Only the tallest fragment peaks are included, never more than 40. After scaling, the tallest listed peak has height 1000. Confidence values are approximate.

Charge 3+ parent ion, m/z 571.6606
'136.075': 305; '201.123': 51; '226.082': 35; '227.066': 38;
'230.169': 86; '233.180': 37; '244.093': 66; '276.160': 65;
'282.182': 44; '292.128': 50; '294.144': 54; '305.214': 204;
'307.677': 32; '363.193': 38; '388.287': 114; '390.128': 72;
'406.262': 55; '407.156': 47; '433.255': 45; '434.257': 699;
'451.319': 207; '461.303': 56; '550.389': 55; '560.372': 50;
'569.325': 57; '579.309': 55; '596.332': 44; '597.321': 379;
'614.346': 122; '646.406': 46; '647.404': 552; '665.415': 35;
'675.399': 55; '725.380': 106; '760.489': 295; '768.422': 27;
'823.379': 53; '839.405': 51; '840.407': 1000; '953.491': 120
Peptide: [TMTpro]-EYQDLLN[Ammonia-loss]VK[TMTpro] (75%)
Ions assigned: 840.407 = b4; 434.257 = b1; 647.404 = y3; 597.321 = b2; 136.075 = imm Y; 760.489 = y4; 451.319 = y1; 305.214 = cleaved tag; 953.491 = b5; 725.380 = b3; 244.093 = int QD; 569.325 = a2; 579.309 = b2-H2O; 550.389 = y2; 406.262 = a1; 823.379 = b4-NH3; 292.128 = int YQ; 407.156 = int YQD

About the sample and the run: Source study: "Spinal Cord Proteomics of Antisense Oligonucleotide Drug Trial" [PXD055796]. Organism of origin: Homo sapiens. Experimental condition: run type: fraction series; material: spinal cord tissue; extract: high-pH reversed-phase peptide fraction; fraction: 86. Proteolysis was carried out with trypsin. Fragmentation by HCD; spectra measured on Orbitrap Astral.